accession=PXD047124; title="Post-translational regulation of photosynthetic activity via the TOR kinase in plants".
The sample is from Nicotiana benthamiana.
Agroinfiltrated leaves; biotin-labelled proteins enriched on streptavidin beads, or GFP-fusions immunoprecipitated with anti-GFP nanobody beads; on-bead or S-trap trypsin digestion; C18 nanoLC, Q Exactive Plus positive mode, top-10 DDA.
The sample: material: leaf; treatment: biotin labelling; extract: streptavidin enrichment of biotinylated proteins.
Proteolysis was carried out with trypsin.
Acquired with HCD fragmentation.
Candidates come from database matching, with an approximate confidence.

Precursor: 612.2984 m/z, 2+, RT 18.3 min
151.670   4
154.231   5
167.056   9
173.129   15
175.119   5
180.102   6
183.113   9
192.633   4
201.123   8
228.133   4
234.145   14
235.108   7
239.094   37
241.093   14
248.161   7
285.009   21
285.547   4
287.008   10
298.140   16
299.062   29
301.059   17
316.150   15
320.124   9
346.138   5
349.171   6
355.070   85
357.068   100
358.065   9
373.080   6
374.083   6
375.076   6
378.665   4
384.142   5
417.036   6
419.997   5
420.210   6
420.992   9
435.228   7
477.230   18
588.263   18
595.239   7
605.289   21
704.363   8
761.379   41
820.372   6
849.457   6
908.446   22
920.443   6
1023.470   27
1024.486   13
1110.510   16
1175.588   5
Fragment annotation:
y2 +SK	234.15
y3 +D	349.17
y4 +A	420.21
y5 +G	477.23
y6 +Q	605.29
y7 +V	704.36
y8 +G	761.38
y9 +F	908.45
y10 +D	1023.47
y11 +S	1110.51
b2 +LS	201.12
b3 +D	316.15
y6-NH3	588.26
b2-H2O	183.11
b3-H2O	298.14
a2	173.13
internal DFG	320.12
Peptide matches: {"LSDFGVQGADSK": "near certain"}
PTMs: none
Chemical formula: C52H82N14O20
Theoretical neutral mass: 1222.5830 Da
Mass error: -0.6 ppm
Matched intensity: 36%
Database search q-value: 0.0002
Precursor neutral mass: 1222.582 Da